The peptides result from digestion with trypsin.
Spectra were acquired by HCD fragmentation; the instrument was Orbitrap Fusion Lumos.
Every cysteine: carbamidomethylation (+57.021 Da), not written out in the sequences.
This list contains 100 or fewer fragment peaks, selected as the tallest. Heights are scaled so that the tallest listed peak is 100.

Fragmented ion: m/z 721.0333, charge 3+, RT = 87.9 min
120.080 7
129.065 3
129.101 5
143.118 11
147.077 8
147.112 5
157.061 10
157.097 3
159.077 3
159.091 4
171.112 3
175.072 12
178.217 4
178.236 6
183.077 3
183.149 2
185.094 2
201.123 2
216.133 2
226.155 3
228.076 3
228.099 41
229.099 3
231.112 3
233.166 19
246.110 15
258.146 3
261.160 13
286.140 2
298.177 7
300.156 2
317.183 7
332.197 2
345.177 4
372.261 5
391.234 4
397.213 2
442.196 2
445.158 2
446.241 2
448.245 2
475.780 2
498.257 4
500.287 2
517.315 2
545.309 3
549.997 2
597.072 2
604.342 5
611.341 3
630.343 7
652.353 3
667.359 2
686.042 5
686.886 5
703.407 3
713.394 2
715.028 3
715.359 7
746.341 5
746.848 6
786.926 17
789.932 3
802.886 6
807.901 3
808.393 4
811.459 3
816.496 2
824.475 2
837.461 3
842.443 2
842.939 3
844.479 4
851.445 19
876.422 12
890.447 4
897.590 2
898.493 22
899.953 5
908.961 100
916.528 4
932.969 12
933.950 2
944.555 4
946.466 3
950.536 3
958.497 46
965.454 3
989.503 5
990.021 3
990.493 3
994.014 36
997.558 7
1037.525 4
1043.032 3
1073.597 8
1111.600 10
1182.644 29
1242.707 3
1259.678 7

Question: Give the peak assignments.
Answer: y1-H2O+ = 129.101 | AV-CO internal = 143.118 | a2+ = 147.077 | y1+ = 147.112 | b2-H2O+ = 157.061 | SA internal = 159.077 | imm(W) = 159.091 | AV internal = 171.112 | b2+ = 175.072 | b3-H2O+ = 228.099 | b3+ = 246.110 | y2-H2O+ = 258.146 | AVD internal = 286.140 | a4+ = 317.183 | b4+ = 345.177 | b5-H2O+ = 442.196 | DEEA internal = 445.158 | y4+ = 448.245 | y5+ = 604.342 | y10++ = 630.343 | y11++ = 686.886 | y6+ = 703.407 | y12-H2O++ = 713.394 | p-H2O+++ = 715.028 | p-NH3+++ = 715.359 | y13++ = 786.926 | y7+ = 816.496 | y14-H2O++ = 842.443 | y14-NH3++ = 842.939 | y14++ = 851.445 | y15-H2O++ = 899.953 | y15++ = 908.961 | y8+ = 944.555 | y16++ = 958.497 | y17++ = 994.014 | y18++ = 1037.525 | y9+ = 1073.597 | y10+ = 1259.678

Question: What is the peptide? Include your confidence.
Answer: SSAVDEEALWEQLVRATEK
Conf.: 99%